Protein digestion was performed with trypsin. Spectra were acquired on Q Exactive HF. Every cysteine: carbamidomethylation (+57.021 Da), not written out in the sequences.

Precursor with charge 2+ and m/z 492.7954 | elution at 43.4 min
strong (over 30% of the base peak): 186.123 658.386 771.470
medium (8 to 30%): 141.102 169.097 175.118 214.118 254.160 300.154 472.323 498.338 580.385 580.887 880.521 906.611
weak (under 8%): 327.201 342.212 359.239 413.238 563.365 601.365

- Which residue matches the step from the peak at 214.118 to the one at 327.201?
  The interval measures 113.083 and matches leucine or isoleucine (L/I), residue mass 113.084.

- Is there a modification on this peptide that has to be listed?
  Yes. The peptide carries the following: deamidation on Q5.

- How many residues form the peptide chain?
  Residue count: 9.

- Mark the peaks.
  * 175.118 = y1
* 186.123 = a2
* 214.118 = b2
* 300.154 = internal-IGQ[Deamidated]
* 327.201 = b3
* 342.212 = y3-NH3
* 359.239 = y3
* 413.238 = internal-IGQ[Deamidated]I
* 472.323 = y4
* 601.365 = y5
* 658.386 = y6
* 771.470 = y7

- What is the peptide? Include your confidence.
  NVIGQ[Deamidated]IIAR, 99%

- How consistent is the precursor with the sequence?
  With a calculated m/z of 492.7955, the error comes to -0.1 ppm.

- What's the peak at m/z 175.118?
  For m/z 175.118, the assignment is y1: the last residue (R), charge 1+.

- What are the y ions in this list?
  y1, y3, y4, y5, y6 and y7.

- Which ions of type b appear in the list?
  b2 and b3.